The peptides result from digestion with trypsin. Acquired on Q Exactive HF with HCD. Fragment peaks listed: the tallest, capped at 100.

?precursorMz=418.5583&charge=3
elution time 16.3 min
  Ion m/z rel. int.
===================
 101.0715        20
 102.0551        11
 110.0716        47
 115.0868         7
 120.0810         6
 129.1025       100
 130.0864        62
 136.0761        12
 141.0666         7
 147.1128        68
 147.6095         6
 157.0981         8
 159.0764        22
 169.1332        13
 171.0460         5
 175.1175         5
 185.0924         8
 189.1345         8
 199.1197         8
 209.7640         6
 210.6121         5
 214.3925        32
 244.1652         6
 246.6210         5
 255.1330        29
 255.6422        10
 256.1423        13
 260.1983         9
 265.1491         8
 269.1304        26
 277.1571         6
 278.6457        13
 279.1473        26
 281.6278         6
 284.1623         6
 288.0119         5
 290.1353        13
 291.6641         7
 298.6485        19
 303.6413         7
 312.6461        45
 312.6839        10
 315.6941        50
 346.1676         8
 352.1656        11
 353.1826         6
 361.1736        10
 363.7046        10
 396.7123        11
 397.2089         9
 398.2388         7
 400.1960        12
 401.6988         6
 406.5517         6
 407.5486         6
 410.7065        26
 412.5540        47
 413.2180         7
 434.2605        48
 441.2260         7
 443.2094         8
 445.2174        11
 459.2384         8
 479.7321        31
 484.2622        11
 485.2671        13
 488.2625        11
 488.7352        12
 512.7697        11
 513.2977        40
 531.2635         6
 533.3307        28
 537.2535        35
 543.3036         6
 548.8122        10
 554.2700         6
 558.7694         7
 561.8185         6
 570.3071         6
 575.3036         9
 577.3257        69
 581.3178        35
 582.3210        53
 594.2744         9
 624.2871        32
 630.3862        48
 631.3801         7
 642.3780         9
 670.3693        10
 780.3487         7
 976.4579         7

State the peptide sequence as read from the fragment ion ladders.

Taking the precursor at m/z 418.5583 with its charge of 3+, we get a neutral mass of 1252.653 Da.

From the C-terminus, the y series, with water plus one proton (19.018) as its origin:
y1 147.1128: +128.0950 = K
y2 260.1983: +113.0855 = L/I
y4 434.2605: +174.0622 = perhaps A + C, or S + S (order unknown)
y5 533.3307: +99.0702 = V
y6 630.3862: +97.0555 = P
Step from the final y ion to the whole peptide (MH+): 623.27 = a gap, left open

The b-ion series, read from the N-terminus, with a start of 1.007 (one proton):
b? 400.1960: +399.1887 = a gap, left open
b? 537.2535: +137.0575 = H
b? 624.2871: +87.0336 = S

Putting the steps together: [gap 399.1887]HSPV[gap 174.0622]LK. This is not a full sequence. Read L as L or I.

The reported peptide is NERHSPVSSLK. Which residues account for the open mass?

399.1887 Da is NER, whose residues add up to 399.187.
174.0622 Da is SS, whose residues add up to 174.064.
The peptide's calculated mass is 1252.652 Da.

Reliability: 99%
Peak annotations: imm E (102.0551); imm H (110.0716); y1-18 (129.1025); y1-17 (130.0864); y1 (147.1128); internal SP-28 (157.0981); internal SP (185.0924); y2 (260.1983); b4^2 (269.1304); internal SPV (284.1623); b5-18^2 (303.6413); b5^2 (312.6461); y6^2 (315.6941); b6-18^2 (352.1656); b6^2 (361.1736); b3 (400.1960); b7-18^2 (401.6988); b7^2 (410.7065); p-18^3 (412.5540); y4 (434.2605); b8-18^2 (445.2174); b9-18^2 (488.7352); y5 (533.3307); b4 (537.2535); y10^2 (570.3071); b5 (624.2871); y6 (630.3862); b9-18 (976.4579)